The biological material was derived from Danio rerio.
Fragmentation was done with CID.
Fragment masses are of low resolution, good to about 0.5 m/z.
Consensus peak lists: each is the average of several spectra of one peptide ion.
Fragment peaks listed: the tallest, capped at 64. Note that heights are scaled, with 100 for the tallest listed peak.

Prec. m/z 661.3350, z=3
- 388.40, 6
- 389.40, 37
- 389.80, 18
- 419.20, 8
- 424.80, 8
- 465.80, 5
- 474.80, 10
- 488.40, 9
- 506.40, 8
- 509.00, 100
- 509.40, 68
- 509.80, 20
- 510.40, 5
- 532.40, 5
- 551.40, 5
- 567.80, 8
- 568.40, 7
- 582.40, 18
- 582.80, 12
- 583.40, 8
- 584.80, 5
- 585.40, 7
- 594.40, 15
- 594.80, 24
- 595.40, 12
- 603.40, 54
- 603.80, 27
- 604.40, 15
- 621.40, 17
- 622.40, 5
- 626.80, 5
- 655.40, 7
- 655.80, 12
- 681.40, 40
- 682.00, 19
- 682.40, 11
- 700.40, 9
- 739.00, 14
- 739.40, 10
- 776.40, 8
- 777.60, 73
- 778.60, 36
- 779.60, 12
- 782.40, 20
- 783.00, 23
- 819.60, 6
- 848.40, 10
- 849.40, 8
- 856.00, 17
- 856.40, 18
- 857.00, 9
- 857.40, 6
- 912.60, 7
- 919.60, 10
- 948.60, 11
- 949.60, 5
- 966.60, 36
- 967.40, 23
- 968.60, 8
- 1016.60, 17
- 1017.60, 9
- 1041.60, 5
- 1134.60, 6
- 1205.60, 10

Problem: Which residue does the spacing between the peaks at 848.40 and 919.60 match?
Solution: The gap equals 71.20 and corresponds to alanine (A), which has a residue mass of 71.04.

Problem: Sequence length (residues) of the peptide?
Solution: 19 residues in total.

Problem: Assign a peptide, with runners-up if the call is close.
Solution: {"GTLFSDPTFPAAPESLGFK": "99%"}

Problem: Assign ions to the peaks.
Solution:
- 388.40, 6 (?)
- 389.40, 37 (y7++)
- 389.80, 18 (?)
- 419.20, 8 (b4)
- 424.80, 8 (y8++)
- 465.80, 5 (?)
- 474.80, 10 (b9-H2O++)
- 488.40, 9 (b5-H2O)
- 506.40, 8 (b5)
- 509.00, 100 (y10++)
- 509.40, 68 (?)
- 509.80, 20 (?)
- 510.40, 5 (?)
- 532.40, 5 (b10++)
- 551.40, 5 (y5)
- 567.80, 8 (b11++)
- 568.40, 7 (?)
- 582.40, 18 (y11++)
- 582.80, 12 (?)
- 583.40, 8 (?)
- 584.80, 5 (?)
- 585.40, 7 (?)
- 594.40, 15 (b12-H2O++)
- 594.80, 24 (?)
- 595.40, 12 (?)
- 603.40, 54 (b12++)
- 603.80, 27 (?)
- 604.40, 15 (?)
- 621.40, 17 (b6)
- 622.40, 5 (b6 13C)
- 626.80, 5 (?)
- 655.40, 7 (?)
- 655.80, 12 (p-H2O+++)
- 681.40, 40 (y13++)
- 682.00, 19 (?)
- 682.40, 11 (?)
- 700.40, 9 (b7-H2O)
- 739.00, 14 (y14++)
- 739.40, 10 (?)
- 776.40, 8 (?)
- 777.60, 73 (y7)
- 778.60, 36 (y7 13C)
- 779.60, 12 (?)
- 782.40, 20 (y15++)
- 783.00, 23 (?)
- 819.60, 6 (b8)
- 848.40, 10 (y8)
- 849.40, 8 (?)
- 856.00, 17 (?)
- 856.40, 18 (y16++)
- 857.00, 9 (?)
- 857.40, 6 (?)
- 912.60, 7 (y17++)
- 919.60, 10 (y9)
- 948.60, 11 (?)
- 949.60, 5 (?)
- 966.60, 36 (b9)
- 967.40, 23 (b9 13C)
- 968.60, 8 (?)
- 1016.60, 17 (y10)
- 1017.60, 9 (y10 13C)
- 1041.60, 5 (?)
- 1134.60, 6 (b11)
- 1205.60, 10 (b12)

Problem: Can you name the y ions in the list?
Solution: y5, y7, y8, y9, y10, y11, y13, y14, y15, y16 and y17.

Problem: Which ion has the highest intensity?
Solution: m/z 509.00 is due to y10++, that is, the last 10 residues (PAAPESLGFK), charge 2+.

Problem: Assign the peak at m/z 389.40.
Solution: That peak, m/z 389.40, is y7++: the last 7 residues (PESLGFK), charge 2+.

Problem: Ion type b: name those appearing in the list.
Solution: b4, b5, b6, b8, b9, b10, b11 and b12.